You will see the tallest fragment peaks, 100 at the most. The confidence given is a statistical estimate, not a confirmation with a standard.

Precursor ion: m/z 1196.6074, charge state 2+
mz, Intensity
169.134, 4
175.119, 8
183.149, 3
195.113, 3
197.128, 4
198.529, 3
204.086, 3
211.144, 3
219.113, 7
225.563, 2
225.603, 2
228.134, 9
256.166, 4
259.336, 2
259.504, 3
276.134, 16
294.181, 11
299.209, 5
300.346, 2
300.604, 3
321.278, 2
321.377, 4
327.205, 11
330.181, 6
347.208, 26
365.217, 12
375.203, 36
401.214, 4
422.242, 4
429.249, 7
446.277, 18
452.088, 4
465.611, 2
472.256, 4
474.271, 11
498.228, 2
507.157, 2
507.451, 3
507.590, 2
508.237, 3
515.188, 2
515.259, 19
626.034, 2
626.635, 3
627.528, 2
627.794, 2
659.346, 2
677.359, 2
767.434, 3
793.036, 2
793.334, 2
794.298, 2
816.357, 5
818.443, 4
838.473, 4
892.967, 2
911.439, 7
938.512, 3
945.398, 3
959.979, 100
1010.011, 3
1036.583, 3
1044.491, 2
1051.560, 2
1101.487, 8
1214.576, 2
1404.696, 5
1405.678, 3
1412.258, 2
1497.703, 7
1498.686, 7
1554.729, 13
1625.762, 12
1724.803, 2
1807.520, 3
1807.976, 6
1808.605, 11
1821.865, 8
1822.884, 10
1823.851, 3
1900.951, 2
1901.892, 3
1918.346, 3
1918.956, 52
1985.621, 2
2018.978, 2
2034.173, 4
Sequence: FAGVVPPVAGPWLGVEWDNPER
Assignment confidence: confident, 99%
Theoretical neutral mass: 2391.2012 Da; Precursor mass error: -0.4 ppm; Protein: Tubulin-specific chaperone E (TBCE, Q15813); Protein positions: 25-46; Species: Homo sapiens
Assignments: int(VP-CO) (169.134), y1 (175.119), int(PP) (195.113), int(VP) (197.128), b2 (219.113), int(AGV) (228.134), int(GVV) (256.166), b3 (276.134), int(VPP) (294.181), a4 (347.208), int(PPVA) (365.217), b4 (375.203), y3 (401.214), int(PPVAG) (422.242), a5 (446.277), b5 (474.271), y4-NH3 (498.228), y4 (515.259), b8 (767.434), y6 (816.357), b9 (838.473), y16++ (911.439), y7 (945.398), y17++ (959.979), y8 (1044.491), y9 (1101.487), y10 (1214.576), y12 (1497.703), y13 (1554.729), y14 (1625.762), y16 (1821.865), y17-H2O (1900.951), y17-NH3 (1901.892), y17 (1918.956)

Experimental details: Sample from Homo sapiens. Digested with trypsin. Spectra from Q Exactive HF-X, fragmentation method HCD.